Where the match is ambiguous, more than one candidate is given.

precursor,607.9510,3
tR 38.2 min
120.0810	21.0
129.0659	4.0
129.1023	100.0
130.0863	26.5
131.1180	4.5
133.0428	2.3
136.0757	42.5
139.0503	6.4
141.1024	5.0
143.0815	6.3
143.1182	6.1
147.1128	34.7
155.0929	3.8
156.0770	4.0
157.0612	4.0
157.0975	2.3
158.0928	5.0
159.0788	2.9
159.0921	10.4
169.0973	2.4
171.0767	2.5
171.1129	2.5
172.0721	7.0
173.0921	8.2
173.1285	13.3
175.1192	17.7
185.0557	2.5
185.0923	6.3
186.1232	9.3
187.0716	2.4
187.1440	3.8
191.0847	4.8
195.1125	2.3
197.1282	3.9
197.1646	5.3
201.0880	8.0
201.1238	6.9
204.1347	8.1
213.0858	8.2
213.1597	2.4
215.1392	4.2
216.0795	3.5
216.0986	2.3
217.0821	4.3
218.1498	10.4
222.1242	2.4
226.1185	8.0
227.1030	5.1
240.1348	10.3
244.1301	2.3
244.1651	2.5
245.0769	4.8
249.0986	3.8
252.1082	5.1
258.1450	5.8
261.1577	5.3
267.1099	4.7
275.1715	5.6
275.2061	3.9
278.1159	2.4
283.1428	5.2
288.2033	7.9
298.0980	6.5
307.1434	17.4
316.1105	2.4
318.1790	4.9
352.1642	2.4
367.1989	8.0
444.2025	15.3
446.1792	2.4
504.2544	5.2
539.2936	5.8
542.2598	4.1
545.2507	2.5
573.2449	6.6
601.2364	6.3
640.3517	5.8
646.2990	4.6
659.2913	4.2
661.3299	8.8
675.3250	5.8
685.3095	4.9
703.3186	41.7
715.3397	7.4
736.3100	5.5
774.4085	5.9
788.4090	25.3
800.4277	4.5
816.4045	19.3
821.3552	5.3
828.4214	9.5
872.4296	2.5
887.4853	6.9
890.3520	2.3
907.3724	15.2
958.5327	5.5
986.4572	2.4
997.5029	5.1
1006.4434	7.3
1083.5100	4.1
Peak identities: 129.1023 y(1)-18, 130.0863 y(1)-17, 133.0428 imm(C(cam)), 136.0757 imm(Y), 147.1128 y(1), 240.1348 internal VTG-18, 258.1450 internal VTG, 307.1434 y(2), 352.1642 b(6)(2+), 444.2025 y(3), 446.1792 b(3), 545.2507 b(4), 573.2449 y(4), 646.2990 b(5), 675.3250 a(6), 685.3095 b(6)-18, 703.3186 b(6), 736.3100 y(5), 788.4090 a(7), 816.4045 b(7), 890.3520 y(7)-17, 907.3724 y(7), 1006.4434 y(8)
Proposed peptide: ERC(cam)VTGIVGNYEHC(cam)K - 0.99
Modified residues: carbamidomethylation on C3 and carbamidomethylation on C14
Elemental formula: C75H120N24O25S2
Mass error: +0.8 ppm
Share of listed intensity explained: 48%
Bonds covered: 11 of 14
Precursor neutral mass: 1820.831 Da
Residues whose order the peaks leave open: E1-C3, G9-N10

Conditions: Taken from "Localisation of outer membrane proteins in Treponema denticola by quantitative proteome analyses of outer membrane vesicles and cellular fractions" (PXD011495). Source organism: Treponema denticola ATCC 35405. Digestion: trypsin. The mass spectrometer used for acquisition was Q Exactive.